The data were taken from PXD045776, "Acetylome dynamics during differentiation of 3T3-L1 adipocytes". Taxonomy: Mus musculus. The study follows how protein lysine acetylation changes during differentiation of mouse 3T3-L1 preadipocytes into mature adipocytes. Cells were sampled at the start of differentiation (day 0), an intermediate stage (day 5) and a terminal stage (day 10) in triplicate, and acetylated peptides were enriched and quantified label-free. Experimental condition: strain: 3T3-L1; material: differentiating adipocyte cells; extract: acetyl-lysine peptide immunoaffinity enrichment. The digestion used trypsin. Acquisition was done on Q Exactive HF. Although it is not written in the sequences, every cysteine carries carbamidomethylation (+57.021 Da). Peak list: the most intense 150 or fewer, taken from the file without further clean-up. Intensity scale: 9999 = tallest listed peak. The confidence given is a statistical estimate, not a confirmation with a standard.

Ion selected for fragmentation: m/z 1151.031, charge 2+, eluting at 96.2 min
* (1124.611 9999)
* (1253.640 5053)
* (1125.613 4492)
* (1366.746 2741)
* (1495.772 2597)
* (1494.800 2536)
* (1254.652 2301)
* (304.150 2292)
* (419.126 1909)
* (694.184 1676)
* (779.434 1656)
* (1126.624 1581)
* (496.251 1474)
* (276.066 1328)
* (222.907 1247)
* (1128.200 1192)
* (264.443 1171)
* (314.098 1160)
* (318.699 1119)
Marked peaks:
b2 276.066
internal CEE 419.126
y4 496.251
b5 694.184
y6 779.434
y9 1124.611
y9 iso1 1125.613
y9 iso2 1126.624
y10 1253.640
y10 iso1 1254.652
y11 1366.746
y12 1494.800
Suggested sequence: DCEECIQLEPTFIK[+42.0106]GYTR
Estimated confidence: high, 90%
Also possible: n/a
Modifications: acetylation on K14
Chemical formula: C99H153N25O34S2
Matched intensity: 77%
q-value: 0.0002
Protein match: Stress-induced-phosphoprotein 1 (Stip1, Q60864)
Position in protein: 416-433
Protein's organism: Mus musculus
Neutral mass: 2300.047 Da